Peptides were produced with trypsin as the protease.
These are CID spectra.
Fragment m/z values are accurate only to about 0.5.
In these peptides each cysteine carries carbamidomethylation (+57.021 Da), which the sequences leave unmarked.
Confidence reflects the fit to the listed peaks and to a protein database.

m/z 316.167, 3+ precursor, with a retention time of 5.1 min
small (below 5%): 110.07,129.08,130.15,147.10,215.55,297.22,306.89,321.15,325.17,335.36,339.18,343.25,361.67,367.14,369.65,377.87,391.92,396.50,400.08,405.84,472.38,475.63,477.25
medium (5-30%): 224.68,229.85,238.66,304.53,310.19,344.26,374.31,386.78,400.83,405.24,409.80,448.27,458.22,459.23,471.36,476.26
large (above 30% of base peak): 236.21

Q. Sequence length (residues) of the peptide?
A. Peptide length = 9 residues.

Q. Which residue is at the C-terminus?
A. Lysine (K)

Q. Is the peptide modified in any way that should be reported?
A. None to report.

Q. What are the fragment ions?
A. 147.10 -> y1 +K, 374.31 -> y4 +GGI, 471.36 -> y5 +P, 236.21 -> y5++, 405.24 -> y8++ +SNH, 339.18 -> b3 +HSN, 476.26 -> b4 +H, 238.66 -> b4++, 344.26 -> b7++ +PGG, 400.83 -> b8++ +I, 458.22 -> b4-H2O, 459.23 -> b4-NH3, 310.19 -> prec-H2O+++, 472.38 -> y5 isotope, 477.25 -> b4 isotope

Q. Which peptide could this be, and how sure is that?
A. HSNHPGGIK
Estimated confidence: very high, 99%
Also possible: none in contention

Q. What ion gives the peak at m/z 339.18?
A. Peak at m/z 339.18, assigned b3: the first 3 residues (HSN), charge 1+.

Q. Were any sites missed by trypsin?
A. No missed cleavages.

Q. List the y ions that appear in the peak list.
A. y1, y4, y5 and y8.